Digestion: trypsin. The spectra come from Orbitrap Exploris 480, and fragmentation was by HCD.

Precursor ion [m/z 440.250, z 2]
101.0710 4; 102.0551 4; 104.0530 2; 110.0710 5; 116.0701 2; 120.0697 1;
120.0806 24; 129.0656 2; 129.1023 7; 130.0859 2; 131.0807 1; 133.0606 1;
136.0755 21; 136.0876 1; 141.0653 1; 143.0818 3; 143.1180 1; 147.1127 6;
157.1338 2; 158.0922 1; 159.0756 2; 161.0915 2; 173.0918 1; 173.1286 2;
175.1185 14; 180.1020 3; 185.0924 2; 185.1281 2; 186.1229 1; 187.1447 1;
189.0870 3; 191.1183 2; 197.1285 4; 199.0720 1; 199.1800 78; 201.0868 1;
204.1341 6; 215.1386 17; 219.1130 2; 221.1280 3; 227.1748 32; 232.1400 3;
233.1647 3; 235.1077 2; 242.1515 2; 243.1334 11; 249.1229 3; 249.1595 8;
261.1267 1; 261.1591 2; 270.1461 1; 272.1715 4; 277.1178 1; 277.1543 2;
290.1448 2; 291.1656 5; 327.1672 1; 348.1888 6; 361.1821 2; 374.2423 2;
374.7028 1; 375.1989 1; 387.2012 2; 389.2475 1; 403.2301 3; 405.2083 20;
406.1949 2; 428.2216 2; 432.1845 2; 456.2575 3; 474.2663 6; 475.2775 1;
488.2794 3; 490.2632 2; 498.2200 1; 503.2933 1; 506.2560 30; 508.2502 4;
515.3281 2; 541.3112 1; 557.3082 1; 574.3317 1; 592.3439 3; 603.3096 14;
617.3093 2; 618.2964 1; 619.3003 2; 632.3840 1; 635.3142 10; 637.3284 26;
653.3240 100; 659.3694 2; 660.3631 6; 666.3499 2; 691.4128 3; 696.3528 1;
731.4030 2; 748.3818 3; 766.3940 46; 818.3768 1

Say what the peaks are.
147.1127 → y1 +K
204.1341 → y2 +G
291.1656 → y3 +S
348.1888 → y4 +G
405.2083 → y5 +G
506.2560 → y6 +T
653.3240 → y7 +F
327.1672 → y7++
227.1748 → b2 +IL
374.2423 → b3 +F
129.1023 → y1-H2O
130.0859 → y1-NH3
186.1229 → y2-H2O
387.2012 → y5-H2O
635.3142 → y7-H2O
374.7028 → y8-H2O++
199.1800 → a2
131.0807 → int TG-CO
141.0653 → int TG-H2O
159.0756 → int TG
221.1280 → int FT-CO
233.1647 → int LF-CO
249.1229 → int FT
261.1591 → int LF
120.0806 → F immonium

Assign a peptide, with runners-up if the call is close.
ILFTGGSGK
Posterior probability: 0.90
Other contenders: IIFTGGSGK, 0.10

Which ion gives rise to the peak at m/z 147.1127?
That's y1 at m/z 147.1127, in other words the last residue (K), charge 1+.